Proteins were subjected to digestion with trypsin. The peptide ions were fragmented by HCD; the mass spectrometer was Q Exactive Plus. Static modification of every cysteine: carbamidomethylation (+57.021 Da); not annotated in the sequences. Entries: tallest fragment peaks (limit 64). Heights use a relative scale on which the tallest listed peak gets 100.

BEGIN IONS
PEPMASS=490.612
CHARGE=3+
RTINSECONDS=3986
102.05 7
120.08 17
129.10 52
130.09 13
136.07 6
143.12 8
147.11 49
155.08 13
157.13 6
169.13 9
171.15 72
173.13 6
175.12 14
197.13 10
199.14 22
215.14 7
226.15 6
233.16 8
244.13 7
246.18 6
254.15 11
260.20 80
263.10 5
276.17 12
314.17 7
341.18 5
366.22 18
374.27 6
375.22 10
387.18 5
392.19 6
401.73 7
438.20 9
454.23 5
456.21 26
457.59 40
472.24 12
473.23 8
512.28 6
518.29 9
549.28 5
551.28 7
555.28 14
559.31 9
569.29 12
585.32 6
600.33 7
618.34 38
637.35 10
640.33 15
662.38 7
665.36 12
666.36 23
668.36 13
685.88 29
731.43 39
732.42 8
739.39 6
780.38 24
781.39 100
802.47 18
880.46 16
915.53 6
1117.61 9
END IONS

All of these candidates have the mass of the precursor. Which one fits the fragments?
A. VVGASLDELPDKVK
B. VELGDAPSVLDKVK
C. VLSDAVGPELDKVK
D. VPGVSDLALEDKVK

Final answer: D, VPGVSDLALEDKVK. How many b and y ions match? 5 for A, 4 for B, 8 for C and 16 for D.

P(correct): 99%
Ions assigned:
E immonium: 102.05
y1-H2O: 129.10
y1-NH3: 130.09
y1: 147.11
a2: 169.13
b2: 197.13
a3: 226.15
internal GVS: 244.13
y2: 246.18
b3: 254.15
internal PGVS: 341.18
y6(2+): 366.22
y3: 374.27
internal SDLA: 387.18
y7(2+): 401.73
internal PGVSD: 456.21
y13(3+): 457.59
internal EDKV: 472.24
b6: 555.28
y10(2+): 559.31
internal PGVSDL: 569.29
y5-H2O: 600.33
y5: 618.34
y12(2+): 637.35
b7: 668.36
y13(2+): 685.88
y6: 731.43
y7: 802.47
y10: 1117.61